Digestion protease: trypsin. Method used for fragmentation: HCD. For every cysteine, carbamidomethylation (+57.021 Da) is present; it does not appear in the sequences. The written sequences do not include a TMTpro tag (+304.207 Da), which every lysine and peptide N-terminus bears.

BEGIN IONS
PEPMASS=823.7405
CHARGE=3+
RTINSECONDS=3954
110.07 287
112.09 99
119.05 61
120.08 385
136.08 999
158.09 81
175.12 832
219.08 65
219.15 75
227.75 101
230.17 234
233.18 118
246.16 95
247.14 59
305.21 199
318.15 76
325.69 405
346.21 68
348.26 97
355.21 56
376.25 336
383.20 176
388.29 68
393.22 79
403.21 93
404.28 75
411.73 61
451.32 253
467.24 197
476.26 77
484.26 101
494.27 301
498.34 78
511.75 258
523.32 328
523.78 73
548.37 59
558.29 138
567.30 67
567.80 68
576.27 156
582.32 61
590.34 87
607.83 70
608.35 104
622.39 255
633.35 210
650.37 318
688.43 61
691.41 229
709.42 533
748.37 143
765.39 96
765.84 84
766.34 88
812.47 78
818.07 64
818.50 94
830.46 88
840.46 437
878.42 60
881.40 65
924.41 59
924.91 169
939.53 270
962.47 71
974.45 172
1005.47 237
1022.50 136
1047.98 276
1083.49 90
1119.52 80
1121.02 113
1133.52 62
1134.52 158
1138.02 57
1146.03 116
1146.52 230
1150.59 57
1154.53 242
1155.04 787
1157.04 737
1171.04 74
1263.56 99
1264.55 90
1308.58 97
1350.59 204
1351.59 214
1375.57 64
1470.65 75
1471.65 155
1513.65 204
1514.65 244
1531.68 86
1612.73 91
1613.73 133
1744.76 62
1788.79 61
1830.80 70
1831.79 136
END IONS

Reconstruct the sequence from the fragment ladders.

Precursor: m/z 823.7405; charge: 3+; neutral mass: 2468.200 Da.

y series, read from the C-terminus, beginning at water plus a proton (19.018):
y1 175.12: +156.10 = R
y2 246.16: +71.04 = A
y3 393.22: +147.06 = F
y4 494.27: +101.05 = T
y5 650.37: +156.10 = R
y6 765.39: +115.02 = D
y ion 1022.50: +257.11 = tentatively A + W, or E + Q, order unknown
What remains between the final y ion and the whole peptide (MH+)? 1446.71 = residues left unassigned

The b series goes from the N-terminus, and its starting value is a proton (1.007):
b1 376.25: +375.24 = A with the terminal +304.21
b2 523.32: +147.07 = F
b3 622.39: +99.07 = V
b4 709.42: +87.03 = S
b5 840.46: +131.04 = M
b6 939.53: +99.07 = V

From b 939.53, y 1022.50 and the neutral mass: 508.18 = residues left unassigned

Combined: AFVSMV[gap 508.18][gap 257.11]DRTFAR. These steps give only the mass of each gap.

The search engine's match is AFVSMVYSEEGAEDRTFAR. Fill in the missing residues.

508.18 = YSEE (calculated 508.181)
257.11 = GAE (calculated 257.101)
Peptide mass: 2468.197 Da (calculated).

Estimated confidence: 0.99
Fragment assignments:
  112.09 Imm-R-NH3
  120.08 Imm-F
  136.08 Imm-Y
  158.09 y1-NH3
  175.12 y1
  219.08 internal SM
  219.15 internal FV-CO
  246.16 y2
  247.14 internal FV
  305.21 whole tag
  318.15 internal VSM
  325.69 y5++
  348.26 a1
  376.25 b1
  383.20 y6++
  393.22 y3
  476.26 y4-H2O
  494.27 y4
  511.75 y9++
  523.32 b2
  576.27 y10++
  622.39 b3
  633.35 y5-NH3
  650.37 y5
  691.41 b4-H2O
  709.42 b4
  748.37 y6-NH3
  765.39 y6
  765.84 y13++
  766.34 y13++ iso1
  812.47 a5
  840.46 b5
  924.41 y16++
  939.53 b6
  1005.47 y9-NH3
  1022.50 y9
  1133.52 y10-H2O
  1134.52 y10-NH3
  1263.56 y11-NH3
  1350.59 y12-NH3
  1351.59 y12-NH3 iso1
  1513.65 y13-NH3
  1514.65 y13-NH3 iso1
  1612.73 y14-NH3
  1613.73 y14-NH3 iso1
  1830.80 y16-NH3
  1831.79 y16-NH3 iso1